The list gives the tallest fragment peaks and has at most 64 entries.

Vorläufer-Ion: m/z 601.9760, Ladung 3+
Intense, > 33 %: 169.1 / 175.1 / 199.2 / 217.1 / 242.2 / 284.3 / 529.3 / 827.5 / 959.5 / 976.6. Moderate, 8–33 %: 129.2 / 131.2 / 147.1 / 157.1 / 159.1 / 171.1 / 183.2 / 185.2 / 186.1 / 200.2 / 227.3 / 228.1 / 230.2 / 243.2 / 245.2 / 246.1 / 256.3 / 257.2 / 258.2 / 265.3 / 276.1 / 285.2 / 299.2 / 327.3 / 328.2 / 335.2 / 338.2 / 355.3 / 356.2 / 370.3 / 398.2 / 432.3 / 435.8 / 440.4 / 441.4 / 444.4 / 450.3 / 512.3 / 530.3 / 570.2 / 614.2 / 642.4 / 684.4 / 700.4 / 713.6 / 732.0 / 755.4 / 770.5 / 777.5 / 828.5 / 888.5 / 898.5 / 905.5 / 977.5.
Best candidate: LQQFGGSSTAGGALPWAR
Posterior probability: 99%
PTMs: none | Elemental formula: C80H122N24O24 | Theoretical neutral mass: 1802.9064 Da | Error: -0.1 ppm | Matched intensity: 36% | Species: Rattus norvegicus | Order taken from the database: L1-Q2, F4-T9
Fragment annotation:
  529.3 y(4)
  827.5 y(8)
  242.2 b(2)
  959.5 b(10)-H2O
  175.1 y(1)
  828.5 y(8) iso1
  265.3 y(4)++
  770.5 y(7)
  432.3 y(3)
  642.4 y(5)
  512.3 y(4)-NH3
  246.1 y(2)
  370.3 b(3)
  530.3 y(4) iso1
  898.5 y(9)
  159.1 immonium W
  713.6 y(6)
  888.5 b(9)-H2O
  700.4 b(7)-H2O

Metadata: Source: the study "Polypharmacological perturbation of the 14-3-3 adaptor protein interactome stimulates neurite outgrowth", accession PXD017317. Species sampled: Rattus norvegicus. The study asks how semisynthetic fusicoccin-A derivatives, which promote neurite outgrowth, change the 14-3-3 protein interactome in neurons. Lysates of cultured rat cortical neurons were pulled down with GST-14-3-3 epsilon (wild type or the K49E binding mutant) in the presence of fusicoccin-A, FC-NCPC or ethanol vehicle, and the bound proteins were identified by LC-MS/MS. Sample conditions: material: cortical neuron lysate; time: 7 days in vitro; extract: GST-14-3-3 epsilon pull-down. Digestion of the proteins employed trypsin. The spectra were recorded on Orbitrap Fusion. Fragment masses are of low resolution, good to about 0.5 m/z.